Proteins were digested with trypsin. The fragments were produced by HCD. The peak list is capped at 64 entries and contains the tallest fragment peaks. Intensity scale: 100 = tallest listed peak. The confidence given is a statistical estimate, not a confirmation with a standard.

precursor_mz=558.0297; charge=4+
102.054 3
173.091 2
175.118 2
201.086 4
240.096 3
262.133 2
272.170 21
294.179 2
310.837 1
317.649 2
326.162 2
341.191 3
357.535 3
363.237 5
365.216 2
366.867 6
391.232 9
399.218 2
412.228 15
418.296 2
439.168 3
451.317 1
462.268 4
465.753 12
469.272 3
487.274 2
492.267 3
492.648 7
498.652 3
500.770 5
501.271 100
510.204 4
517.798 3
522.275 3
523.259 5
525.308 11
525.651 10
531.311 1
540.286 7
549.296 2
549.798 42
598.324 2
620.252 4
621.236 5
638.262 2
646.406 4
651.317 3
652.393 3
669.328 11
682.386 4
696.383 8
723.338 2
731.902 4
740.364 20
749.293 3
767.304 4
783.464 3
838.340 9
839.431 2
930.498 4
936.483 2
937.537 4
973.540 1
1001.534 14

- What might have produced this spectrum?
  [+304.2071]-LLDHM[+15.9949]APPPVAEQAS[+79.9663]PR (confidence 99%)

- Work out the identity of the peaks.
  102.05 is imm. E; 173.09 is AE-28 internal; 175.12 is y(1); 201.09 is AE internal; 272.17 is y(2); 294.18 is PPV internal; 341.19 is y(3)-98; 365.22 is PPVA internal; 391.23 is PPPV internal; 412.23 is y(4)-98; 418.30 is b(1); 439.17 is y(3); 462.27 is PPPVA internal; 465.75 is b(5)^2; 492.27 is b(6)-18^2; 501.27 is b(6)^2; 510.20 is y(4); 540.29 is y(5)-98; 549.80 is b(7)^2; 598.32 is b(8)^2; 620.25 is y(5)-18; 621.24 is y(5)-17; 638.26 is y(5); 646.41 is b(3); 669.33 is y(6)-98; 696.38 is b(10)^2; 731.90 is b(11)^2; 740.36 is y(7)-98; 749.29 is y(6)-18; 767.30 is y(6); 783.46 is b(4); 838.34 is y(7); 839.43 is y(8)-98; 930.50 is b(5); 936.48 is y(9)-98; 937.54 is b(6)-64; 973.54 is a(6); 1001.53 is b(6)

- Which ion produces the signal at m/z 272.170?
  The peak at m/z 272.170 is the ion y(2), which here means the last 2 residues (PR), charge 1+.

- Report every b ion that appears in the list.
  b1, b3, b4, b5, b6, b7, b8, b10 and b11.